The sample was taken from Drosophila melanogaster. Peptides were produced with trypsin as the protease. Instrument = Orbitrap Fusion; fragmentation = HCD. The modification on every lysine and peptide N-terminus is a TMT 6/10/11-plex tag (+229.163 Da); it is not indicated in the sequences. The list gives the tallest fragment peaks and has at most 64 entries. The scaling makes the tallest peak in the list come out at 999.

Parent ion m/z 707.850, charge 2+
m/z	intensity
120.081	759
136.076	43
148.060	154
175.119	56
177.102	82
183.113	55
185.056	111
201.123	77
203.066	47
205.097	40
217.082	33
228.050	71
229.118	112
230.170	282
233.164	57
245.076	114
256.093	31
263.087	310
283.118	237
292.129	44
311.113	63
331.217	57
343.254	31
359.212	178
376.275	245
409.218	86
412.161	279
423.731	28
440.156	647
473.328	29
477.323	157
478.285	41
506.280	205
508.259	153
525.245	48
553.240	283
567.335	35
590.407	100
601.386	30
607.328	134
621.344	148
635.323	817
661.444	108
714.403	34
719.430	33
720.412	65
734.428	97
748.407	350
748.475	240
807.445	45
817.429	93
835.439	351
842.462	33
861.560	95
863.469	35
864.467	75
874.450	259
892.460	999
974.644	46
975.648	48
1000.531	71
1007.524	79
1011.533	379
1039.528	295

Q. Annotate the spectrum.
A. y(1) (148.060), y(2) (263.087), b(1) (359.212), b(2) (506.280), b(3) (635.323), b(4) (748.407), b(5) (835.439), b(6) (892.460), b(7) (1039.528), y(2)-H2O (245.076), b(5)-H2O (817.429), b(6)-H2O (874.450), a(1) (331.217), a(2) (478.285), a(3) (607.328), a(4) (720.412), a(5) (807.445), a(6) (864.467), a(7) (1011.533), GF-CO internal (177.102), LS-H2O internal (183.113), LS internal (201.123), GF internal (205.097), LD internal (229.118), SGF internal (292.129), immonium F (120.081), cleaved tag (230.170)

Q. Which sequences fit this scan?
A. EFELSGFLDE [99%]